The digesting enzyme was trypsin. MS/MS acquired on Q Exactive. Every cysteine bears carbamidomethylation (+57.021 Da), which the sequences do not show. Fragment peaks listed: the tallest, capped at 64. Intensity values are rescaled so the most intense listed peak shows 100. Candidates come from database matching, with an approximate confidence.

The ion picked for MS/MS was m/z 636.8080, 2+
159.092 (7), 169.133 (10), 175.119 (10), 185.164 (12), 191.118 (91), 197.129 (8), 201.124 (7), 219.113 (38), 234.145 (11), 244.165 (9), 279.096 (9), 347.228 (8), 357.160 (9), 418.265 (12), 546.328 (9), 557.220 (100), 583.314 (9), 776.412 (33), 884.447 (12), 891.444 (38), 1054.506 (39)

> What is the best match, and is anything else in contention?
{"AFYDTEQALSK": "99%"}

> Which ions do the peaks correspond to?
191.118  a2
1054.506  y9
219.113  b2
891.444  y8
776.412  y7
418.265  y4
234.145  y2
279.096  internal YD
546.328  y5
347.228  y3
201.124  internal LS

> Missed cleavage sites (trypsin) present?
It has none.

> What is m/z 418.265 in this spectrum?
m/z 418.265 is assigned as y4, that is, the last 4 residues (ALSK), charge 1+.